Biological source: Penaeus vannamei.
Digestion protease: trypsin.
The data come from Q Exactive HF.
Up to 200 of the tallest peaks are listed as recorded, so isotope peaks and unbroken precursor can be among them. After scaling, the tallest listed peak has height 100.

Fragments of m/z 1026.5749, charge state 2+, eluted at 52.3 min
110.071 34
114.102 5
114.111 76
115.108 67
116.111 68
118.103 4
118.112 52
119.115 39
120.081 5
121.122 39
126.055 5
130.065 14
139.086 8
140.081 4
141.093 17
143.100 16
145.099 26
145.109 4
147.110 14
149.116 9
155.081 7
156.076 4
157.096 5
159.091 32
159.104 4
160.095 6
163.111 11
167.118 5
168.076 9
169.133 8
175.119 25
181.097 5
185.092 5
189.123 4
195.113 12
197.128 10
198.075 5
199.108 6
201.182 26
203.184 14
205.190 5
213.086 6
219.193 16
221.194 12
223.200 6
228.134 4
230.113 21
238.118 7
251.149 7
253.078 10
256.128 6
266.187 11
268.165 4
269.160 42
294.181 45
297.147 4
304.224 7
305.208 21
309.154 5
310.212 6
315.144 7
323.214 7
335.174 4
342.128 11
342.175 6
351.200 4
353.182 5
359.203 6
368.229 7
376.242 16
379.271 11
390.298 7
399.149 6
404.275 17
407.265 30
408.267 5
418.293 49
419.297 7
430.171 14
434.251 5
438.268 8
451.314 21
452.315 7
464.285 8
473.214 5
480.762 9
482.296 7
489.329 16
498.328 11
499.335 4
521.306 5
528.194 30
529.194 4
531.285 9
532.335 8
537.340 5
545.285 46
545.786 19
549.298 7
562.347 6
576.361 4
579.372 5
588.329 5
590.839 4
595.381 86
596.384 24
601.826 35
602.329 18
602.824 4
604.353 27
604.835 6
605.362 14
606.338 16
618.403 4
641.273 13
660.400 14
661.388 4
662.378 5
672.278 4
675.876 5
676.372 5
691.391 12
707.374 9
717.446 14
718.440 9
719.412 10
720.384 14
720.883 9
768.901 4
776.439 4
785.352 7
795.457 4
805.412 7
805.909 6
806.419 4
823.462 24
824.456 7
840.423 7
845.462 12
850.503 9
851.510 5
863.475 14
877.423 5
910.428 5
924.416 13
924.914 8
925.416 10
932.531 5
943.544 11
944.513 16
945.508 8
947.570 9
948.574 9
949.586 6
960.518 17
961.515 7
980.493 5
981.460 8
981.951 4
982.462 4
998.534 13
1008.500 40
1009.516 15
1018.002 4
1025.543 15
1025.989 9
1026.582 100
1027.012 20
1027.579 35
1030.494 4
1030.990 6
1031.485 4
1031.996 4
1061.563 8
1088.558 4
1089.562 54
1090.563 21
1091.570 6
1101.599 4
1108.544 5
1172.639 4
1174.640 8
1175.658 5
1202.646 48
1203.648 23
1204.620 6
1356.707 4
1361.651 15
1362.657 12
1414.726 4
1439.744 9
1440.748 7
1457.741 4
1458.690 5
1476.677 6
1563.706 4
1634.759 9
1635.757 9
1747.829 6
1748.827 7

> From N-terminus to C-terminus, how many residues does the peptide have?
A total of 16 residues.

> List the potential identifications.
(itraq8)-INQYHEIPGTPPVLGL (confidence 0.99)

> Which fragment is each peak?
189.123 y2, 498.328 y5, 595.381 y6, 850.503 y9, 418.293 b1, 532.335 b2, 660.400 b3, 823.462 b4, 960.518 b5, 1089.562 b6, 1202.646 b7, 606.338 y12-H2O²⁺, 720.384 b10-H2O²⁺, 390.298 a1, 932.531 a5, 1061.563 a6, 238.118 internal-PGT-H2O, 256.128 internal-PGT, 268.165 internal-IPG, 294.181 internal-PPV, 310.212 internal-PVL, 353.182 internal-PGTP, 407.265 internal-PPVL, 430.171 internal-YHE, 464.285 internal-PPVLG, 110.071 Imm-H, 114.102 tag reporter, 114.111 tag reporter, 115.108 tag reporter, 116.111 tag reporter, 118.103 tag reporter, 118.112 tag reporter, 119.115 tag reporter, 121.122 tag reporter, 408.267 internal-PPVL 13C, 419.297 b1 13C, 499.335 y5 13C, 596.384 y6 13C, 720.883 b10-H2O²⁺ 13C, 851.510 y9 13C, 961.515 b5 13C, 1090.563 b6 13C, 1091.570 b6 13C2, 1203.648 b7 13C

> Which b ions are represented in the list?
b1, b2, b3, b4, b5, b6 and b7.

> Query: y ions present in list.
y2, y5, y6 and y9.